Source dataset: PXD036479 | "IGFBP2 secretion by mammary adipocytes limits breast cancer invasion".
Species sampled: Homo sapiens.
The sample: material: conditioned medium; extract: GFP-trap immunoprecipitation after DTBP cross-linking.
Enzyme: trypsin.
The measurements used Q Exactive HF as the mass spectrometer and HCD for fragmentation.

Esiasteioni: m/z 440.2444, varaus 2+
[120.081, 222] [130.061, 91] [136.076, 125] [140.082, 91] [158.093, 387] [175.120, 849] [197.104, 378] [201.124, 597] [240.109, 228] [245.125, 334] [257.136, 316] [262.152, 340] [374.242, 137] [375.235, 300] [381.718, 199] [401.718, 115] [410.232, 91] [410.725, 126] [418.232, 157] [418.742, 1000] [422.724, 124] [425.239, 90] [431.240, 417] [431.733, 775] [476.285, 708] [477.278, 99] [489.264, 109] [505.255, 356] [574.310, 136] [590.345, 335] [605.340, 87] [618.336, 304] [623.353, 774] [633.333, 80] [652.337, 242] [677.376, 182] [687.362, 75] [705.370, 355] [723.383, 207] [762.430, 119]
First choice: [+43.0058]-GRFTISR
Confidence: 0.85
Close rivals: something unlisted [0.15]
PTMs: carbamylation on the N-terminus; Formula: C37H62N14O11; Share of listed intensity explained: 71%; Backbone bonds with an ion: 5 of 6; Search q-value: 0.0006; Precursor neutral mass: 878.474 Da; Residues whose order the peaks leave open: G1-R2
Assigned peaks: 175.120 (y1); 262.152 (y2); 375.235 (y3); 476.285 (y4); 623.353 (y5); 257.136 (b2); 505.255 (b4); 618.336 (b5); 705.370 (b6); 158.093 (y1-17); 245.125 (y2-17); 605.340 (y5-18); 762.430 (y6-17); 381.718 (y6-17^2+); 240.109 (b2-17); 687.362 (b6-18); 590.345 (a5); 677.376 (a6); 431.240 (p-18^2+); 431.733 (p-17^2+); 201.124 (int(IS)); 120.081 (Imm-F)